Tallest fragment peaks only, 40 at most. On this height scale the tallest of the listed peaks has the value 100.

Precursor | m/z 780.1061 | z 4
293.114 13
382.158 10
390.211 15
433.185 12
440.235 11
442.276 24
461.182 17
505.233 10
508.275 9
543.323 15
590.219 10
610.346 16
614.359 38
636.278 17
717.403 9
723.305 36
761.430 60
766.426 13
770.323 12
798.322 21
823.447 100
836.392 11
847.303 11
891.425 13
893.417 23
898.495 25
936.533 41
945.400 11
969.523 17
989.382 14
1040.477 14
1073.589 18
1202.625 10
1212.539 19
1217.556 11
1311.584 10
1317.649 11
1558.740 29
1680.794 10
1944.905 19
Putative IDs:
1) DTSNDEQGAAAIYTTMMDEHLGGVAVQHR: 0.90
Calculated mass: 3116.3928 Da
Precursor error: +0.8 ppm
Backbone bonds with an ion: 13 of 28
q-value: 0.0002
Measured neutral mass: 3116.395 Da
Order not shown by the fragments: D1-G8, A11-I12, T15-M17, G23-V24, A25-V26, Q27-R29
Fragment matches:
293.114 13 ?
382.158 10 ?
390.211 15 ?
433.185 12 ?
440.235 11 y3
442.276 24 ?
461.182 17 ?
505.233 10 ?
508.275 9 ?
543.323 15 ?
590.219 10 ?
610.346 16 y5
614.359 38 ?
636.278 17 ?
717.403 9 ?
723.305 36 ?
761.430 60 ?
766.426 13 y7
770.323 12 ?
798.322 21 ?
823.447 100 y8
836.392 11 ?
847.303 11 b8
891.425 13 y16 2+
893.417 23 ?
898.495 25 ?
936.533 41 y9
945.400 11 ?
969.523 17 ?
989.382 14 b10
1040.477 14 ?
1073.589 18 y10
1202.625 10 y11
1212.539 19 ?
1217.556 11 ?
1311.584 10 ?
1317.649 11 y12
1558.740 29 ?
1680.794 10 y15
1944.905 19 y17

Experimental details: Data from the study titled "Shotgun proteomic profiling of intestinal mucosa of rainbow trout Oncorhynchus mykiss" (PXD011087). The sample was taken from Oncorhynchus mykiss. Enzymatic digestion was performed using trypsin. The data come from TripleTOF 5600.